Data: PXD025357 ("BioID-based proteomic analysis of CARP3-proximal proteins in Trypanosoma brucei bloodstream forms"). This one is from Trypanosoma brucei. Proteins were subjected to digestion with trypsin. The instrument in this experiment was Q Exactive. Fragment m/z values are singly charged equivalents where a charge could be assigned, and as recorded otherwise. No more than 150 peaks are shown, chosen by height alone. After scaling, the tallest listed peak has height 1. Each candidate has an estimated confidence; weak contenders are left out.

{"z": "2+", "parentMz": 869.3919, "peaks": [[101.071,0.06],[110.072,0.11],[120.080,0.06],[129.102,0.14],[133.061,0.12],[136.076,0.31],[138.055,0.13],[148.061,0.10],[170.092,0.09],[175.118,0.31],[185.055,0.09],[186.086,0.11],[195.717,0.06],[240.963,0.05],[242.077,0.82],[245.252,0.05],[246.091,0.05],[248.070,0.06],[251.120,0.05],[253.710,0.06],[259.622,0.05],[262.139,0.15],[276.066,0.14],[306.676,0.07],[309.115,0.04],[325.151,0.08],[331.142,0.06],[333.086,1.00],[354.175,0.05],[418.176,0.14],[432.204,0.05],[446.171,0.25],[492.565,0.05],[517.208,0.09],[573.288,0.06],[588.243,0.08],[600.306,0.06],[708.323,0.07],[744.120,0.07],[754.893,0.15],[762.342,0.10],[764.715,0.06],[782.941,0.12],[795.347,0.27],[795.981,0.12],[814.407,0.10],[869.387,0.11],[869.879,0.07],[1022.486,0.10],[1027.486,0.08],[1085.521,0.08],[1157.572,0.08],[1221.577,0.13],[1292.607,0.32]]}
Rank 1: DC[+57.0215]GLAAQNLSAM[+15.9949]DLDK
Est. probability: 0.99
Modifications: carbamidomethylation on C2 and oxidation on M12
Formula: C69H116N20O28S2
Theoretical neutral mass: 1736.7709 Da
Mass error: -1.0 ppm
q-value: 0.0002
Protein match: protein-synthesizing GTPase (Tb11.01.4830, Q382L1)
Residues: 23-38
Precursor neutral mass: 1736.769 Da
Annotated peaks:
262.139 → y(2)+
708.323 → y(6)+
795.347 → y(7)+
1022.486 → y(9)+
1221.577 → y(11)+
1292.607 → y(12)+
276.066 → b(2)+
333.086 → b(3)+
446.171 → b(4)+
517.208 → b(5)+
588.243 → b(6)+
129.102 → y(1)-H2O+
573.288 → y(5)-CH4SO+
1157.572 → y(11)-CH4SO+
248.070 → a(2)+
418.176 → a(4)+
869.387 → precursor++
331.142 → int C[+57.0215]GL
101.071 → imm Q